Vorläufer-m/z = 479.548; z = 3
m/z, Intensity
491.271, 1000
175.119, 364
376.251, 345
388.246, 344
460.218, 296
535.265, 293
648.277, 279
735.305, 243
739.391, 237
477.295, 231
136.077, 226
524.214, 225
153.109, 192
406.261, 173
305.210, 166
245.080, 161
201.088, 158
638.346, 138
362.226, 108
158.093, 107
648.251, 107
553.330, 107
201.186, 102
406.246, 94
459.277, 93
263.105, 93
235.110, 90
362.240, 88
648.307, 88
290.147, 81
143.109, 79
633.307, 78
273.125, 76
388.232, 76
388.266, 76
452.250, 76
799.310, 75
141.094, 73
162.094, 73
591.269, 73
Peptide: [iTRAQ8plex]-ADFSGMSM[Oxidation]DR
How sure: 85%
Not ruled out: [iTRAQ8plex]-ADFSGM[Oxidation]SMDR (prob. 10%)
Monoisotopic mass: 1435.6379 Da; Intensity explained: 48%; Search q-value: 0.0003; Protein's organism: Felis catus; Order taken from the database: S4-M6, S7-M8
Fragment ions (first sequence):
175.119 → y1+ +R
290.147 → y2+ +D
524.214 → y4+ +SM[Oxidation]
799.310 → y7+ +SGM
376.251 → b1+ +[iTRAQ8plex]-A
491.271 → b2+ +D
638.346 → b3+ +F
158.093 → y1-NH3+
460.218 → y4-CH4SO+
648.277 → y6-CH4SO+
735.305 → y7-CH4SO+
305.210 → tag ion

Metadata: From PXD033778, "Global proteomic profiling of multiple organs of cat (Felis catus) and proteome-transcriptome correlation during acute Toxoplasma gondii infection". Sampled organism(s): Felis catus. Sample conditions: time: 7 days post-infection. The proteins were cleaved with trypsin. Spectrometer: TripleTOF 5600.